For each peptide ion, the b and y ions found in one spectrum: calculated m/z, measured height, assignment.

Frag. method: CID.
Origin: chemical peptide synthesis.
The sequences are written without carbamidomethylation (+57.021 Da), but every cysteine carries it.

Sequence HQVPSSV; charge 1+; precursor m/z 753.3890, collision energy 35
266.125=27 (b2)|292.150=1 (y3)|365.193=100 (b3)|389.203=31 (y4)|488.271=46 (y5)
549.278=5 (b5)|616.330=9 (y6)|636.310=17 (b6)

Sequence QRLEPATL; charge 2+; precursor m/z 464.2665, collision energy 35
233.150=18 (y2)|285.167=2 (b2)|348.195=1 (b6++)|398.719=100 (b7++)|401.239=38 (y4)
527.294=45 (b4)|643.366=2 (y6)|695.383=27 (b6)|796.431=16 (b7)

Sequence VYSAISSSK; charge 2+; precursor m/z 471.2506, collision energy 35
263.139=35 (b2)|321.177=3 (y3)|350.171=5 (b3)|408.209=8 (y4)|421.208=3 (b4)
521.293=8 (y5)|534.292=4 (b5)|592.330=8 (y6)|621.324=3 (b6)|679.362=100 (y7)
842.425=5 (y8)

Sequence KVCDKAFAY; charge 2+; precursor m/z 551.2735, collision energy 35
182.081=18 (y1)|228.171=8 (b2)|253.118=26 (y2)|351.684=4 (b6++)|388.201=14 (b3)
400.187=6 (y3)|425.218=28 (b7++)|460.737=100 (b8++)|471.224=2 (y4)|487.226=5 (y8++)
503.228=30 (b4)|599.319=20 (y5)|631.323=19 (b5)|702.360=31 (b6)|714.346=14 (y6)
849.429=41 (b7)|874.376=62 (y7)|920.466=15 (b8)|973.445=52 (y8)

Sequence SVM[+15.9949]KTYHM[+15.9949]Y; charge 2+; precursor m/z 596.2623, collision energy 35
187.108=5 (b2)|329.117=31 (y2)|334.143=8 (b3)|429.694=2 (y6++)|432.208=12 (b7++)
462.238=11 (b4)|466.175=22 (y3)|503.212=100 (y7++)|505.725=73 (b8++)|552.746=7 (y8++)
563.286=12 (b5)|629.239=14 (y4)|726.349=8 (b6)|730.286=28 (y5)|858.381=23 (y6)
863.408=42 (b7)|1005.417=20 (y7)

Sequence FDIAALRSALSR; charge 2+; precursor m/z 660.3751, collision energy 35
472.785=1 (y9++)|529.803=100 (b10++)|533.304=5 (y5)|586.841=1 (y11++)|787.446=2 (b7)
945.515=1 (b9)|1058.599=2 (b10)|1145.631=3 (b11)

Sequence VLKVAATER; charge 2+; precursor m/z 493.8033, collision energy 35
175.119=4 (y1)|213.160=5 (b2)|304.162=1 (y2)|341.255=10 (b3)|342.226=2 (b7++)
387.727=100 (y7++)|405.209=6 (y3)|440.323=39 (b4)|444.269=22 (y8++)|476.246=36 (y4)
511.360=9 (b5)|547.283=75 (y5)|582.397=4 (b6)|646.352=80 (y6)|774.447=31 (y7)
812.488=4 (b8)

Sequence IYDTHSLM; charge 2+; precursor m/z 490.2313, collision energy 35
150.058=13 (y1)|263.142=3 (y2)|277.155=27 (b2)|350.174=3 (y3)|359.164=2 (b6++)
392.182=6 (b3)|415.706=24 (b7++)|433.689=9 (y7++)|588.281=9 (y5)|630.288=4 (b5)
703.308=100 (y6)|717.320=7 (b6)|830.404=53 (b7)|866.371=20 (y7)

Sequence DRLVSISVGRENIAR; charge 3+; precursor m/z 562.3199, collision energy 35
175.119=17 (y1)|246.156=4 (y2)|272.135=9 (b2)|408.228=9 (y7++)|457.762=13 (y8++)
473.283=22 (y4)|484.288=13 (b4)|501.278=17 (y9++)|542.317=22 (b10++)|571.320=13 (b5)
601.336=65 (y11++)|602.326=43 (y5)|606.838=17 (b11++)|650.870=43 (y12++)|663.860=30 (b12++)
684.404=26 (b6)|707.412=100 (y13++)|720.402=26 (b13++)|755.920=74 (b14++)|771.436=17 (b7)
870.504=4 (b8)

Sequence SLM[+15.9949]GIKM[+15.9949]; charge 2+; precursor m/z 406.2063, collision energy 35
166.053=11 (y1)|201.123=29 (b2)|294.148=22 (y2)|306.148=42 (y5++)|348.159=10 (b3)
362.690=8 (y6++)|464.254=58 (y4)|518.264=17 (b5)|611.289=100 (y5)|646.359=5 (b6)

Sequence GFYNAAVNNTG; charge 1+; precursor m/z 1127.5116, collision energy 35
368.160=1 (b3)|405.173=2 (y4)|482.203=2 (b4)|504.241=8 (y5)|553.241=11 (b5)
575.278=15 (y6)|624.278=20 (b6)|646.315=11 (y7)|723.346=100 (b7)|760.358=10 (y8)
837.389=29 (b8)|923.422=23 (y9)|951.432=45 (b9)|1052.480=98 (b10)

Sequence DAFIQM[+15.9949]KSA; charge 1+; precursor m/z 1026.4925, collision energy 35
305.182=1 (y3)|334.140=12 (b3)|447.224=15 (b4)|452.217=15 (y4)|575.282=13 (b5)
580.276=11 (y5)|693.360=17 (y6)|722.318=57 (b6)|840.428=25 (y7)|850.413=27 (b7)
911.466=58 (y8)|937.445=100 (b8)

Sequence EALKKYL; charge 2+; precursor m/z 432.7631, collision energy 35
295.165=67 (y2)|332.723=33 (y5++)|367.216=100 (b6++)|368.242=100 (y6++)|551.355=33 (y4)
664.439=67 (y5)|733.424=67 (b6)